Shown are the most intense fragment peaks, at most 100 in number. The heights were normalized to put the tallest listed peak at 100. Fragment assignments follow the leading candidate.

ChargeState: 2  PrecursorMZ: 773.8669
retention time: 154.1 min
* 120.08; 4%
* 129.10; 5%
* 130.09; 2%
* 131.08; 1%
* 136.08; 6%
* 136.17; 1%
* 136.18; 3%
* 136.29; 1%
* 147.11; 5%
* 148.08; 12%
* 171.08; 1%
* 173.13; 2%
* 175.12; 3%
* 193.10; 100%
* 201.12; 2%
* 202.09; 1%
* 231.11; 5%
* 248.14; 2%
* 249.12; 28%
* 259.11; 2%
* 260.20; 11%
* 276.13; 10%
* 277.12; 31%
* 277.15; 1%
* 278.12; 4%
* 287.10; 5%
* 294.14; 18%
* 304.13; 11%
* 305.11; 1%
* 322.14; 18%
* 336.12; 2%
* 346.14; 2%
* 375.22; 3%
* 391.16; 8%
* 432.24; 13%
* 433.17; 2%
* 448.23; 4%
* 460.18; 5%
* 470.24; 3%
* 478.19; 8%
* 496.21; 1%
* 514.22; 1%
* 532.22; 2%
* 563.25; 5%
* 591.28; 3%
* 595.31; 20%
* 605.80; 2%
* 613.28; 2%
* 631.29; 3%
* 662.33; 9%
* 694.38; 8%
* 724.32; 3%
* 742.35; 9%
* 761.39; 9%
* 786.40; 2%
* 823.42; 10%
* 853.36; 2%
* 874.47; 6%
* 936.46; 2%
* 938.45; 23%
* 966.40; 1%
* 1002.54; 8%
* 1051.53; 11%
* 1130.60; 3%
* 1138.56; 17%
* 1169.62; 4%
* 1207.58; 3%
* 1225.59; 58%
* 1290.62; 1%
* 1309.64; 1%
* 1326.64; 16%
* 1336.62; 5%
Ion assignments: 147.11 y1; 260.20 y2; 375.22 y3; 432.24 y4; 595.31 y5; 694.38 y6; 823.42 y7; 938.45 y8; 1051.53 y9; 1138.56 y10; 1225.59 y11; 1326.64 y12; 322.14 b2; 496.21 b4; 724.32 b6; 853.36 b7; 129.10 y1-H2O; 130.09 y1-NH3; 1207.58 y11-H2O; 304.13 b2-H2O; 391.16 b3-H2O; 478.19 b4-H2O; 591.28 b5-H2O; 193.10 a1; 294.14 a2; 173.13 internal SL-CO; 201.12 internal SL; 336.12 internal YGD; 136.08 imm(Y)
Leading candidate: (cam)-YTSSLDEVYGDLK, 0.65
Precursor neutral mass: 1545.719 Da

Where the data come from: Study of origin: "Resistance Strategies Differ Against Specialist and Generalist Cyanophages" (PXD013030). Conditions of this sample: organism: Synechococcus; treatment: cyanophage infection. The proteins had been digested by trypsin. MS instrument: Q Exactive | fragmentation: HCD.